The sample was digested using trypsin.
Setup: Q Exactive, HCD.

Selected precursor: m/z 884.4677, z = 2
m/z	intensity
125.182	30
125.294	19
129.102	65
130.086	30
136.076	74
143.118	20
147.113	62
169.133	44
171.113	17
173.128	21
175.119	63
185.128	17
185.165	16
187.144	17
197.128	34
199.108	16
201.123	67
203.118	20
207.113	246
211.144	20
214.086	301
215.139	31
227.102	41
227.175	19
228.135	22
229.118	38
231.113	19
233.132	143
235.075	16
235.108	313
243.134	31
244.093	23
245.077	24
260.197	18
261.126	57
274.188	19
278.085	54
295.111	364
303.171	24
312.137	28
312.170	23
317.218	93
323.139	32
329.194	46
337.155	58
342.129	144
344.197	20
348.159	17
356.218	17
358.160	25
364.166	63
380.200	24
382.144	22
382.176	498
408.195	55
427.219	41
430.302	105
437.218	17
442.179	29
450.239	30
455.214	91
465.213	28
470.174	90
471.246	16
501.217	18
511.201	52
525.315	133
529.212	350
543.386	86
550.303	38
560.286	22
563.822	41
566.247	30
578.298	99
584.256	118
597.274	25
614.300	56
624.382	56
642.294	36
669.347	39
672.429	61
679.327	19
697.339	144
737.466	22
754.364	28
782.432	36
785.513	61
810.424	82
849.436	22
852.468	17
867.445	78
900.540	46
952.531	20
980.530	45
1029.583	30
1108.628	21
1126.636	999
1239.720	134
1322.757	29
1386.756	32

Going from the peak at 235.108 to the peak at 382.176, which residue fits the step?
Gap 147.068: phenylalanine (F), residue mass 147.068.

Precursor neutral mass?
The neutral mass is 1766.921 Da, from (m/z − 1.00728) × 2.

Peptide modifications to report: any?
Yes, report oxidation on M4.

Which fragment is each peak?
y1 = 147.113 | y2 = 260.197 | y3 = 317.218 | y4 = 430.302 | y5 = 543.386 | y6 = 672.429 | y7 = 785.513 | y8 = 900.540 | y9 = 1029.583 | y10 = 1126.636 | y10(2+) = 563.822 | y11 = 1239.720 | y12 = 1386.756 | b2 = 235.108 | b3 = 382.176 | b4 = 529.212 | b5 = 642.294 | y1-H2O = 129.102 | y1-NH3 = 130.086 | y10-H2O = 1108.628 | y12-CH4SO = 1322.757 | b3-H2O = 364.166 | b4-CH4SO = 465.213 | b4-H2O = 511.201 | b5-CH4SO = 578.298 | a2 = 207.113 | a4 = 501.217 | a5 = 614.300 | prec-CH4SO(2+) = 852.468 | internal LG-CO = 143.118 | internal LG = 171.113 | internal PE-CO = 199.108 | internal DI-CO = 201.123 | internal IP = 211.144 | internal IE-CO = 215.139 | internal PE = 227.102 | internal LL = 227.175 | internal DI = 229.118 | internal M(ox)I-CO = 233.132 | internal IE = 243.134 | internal ED = 245.077 | internal M(ox)I = 261.126 | internal FM(ox) = 295.111 | internal PED = 342.129 | internal IEL = 356.218 | internal EDI = 358.160 | internal FM(ox)I = 408.195 | internal FFM(ox) = 442.179 | internal IPED = 455.214 | internal DIEL = 471.246 | internal PEDIE = 584.256 | internal PEDIEL = 697.339

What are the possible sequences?
SFFM(ox)IPEDIELLGLK
Confidence in the match: firm
Other candidates: none

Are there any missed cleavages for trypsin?
Missed cleavages: none.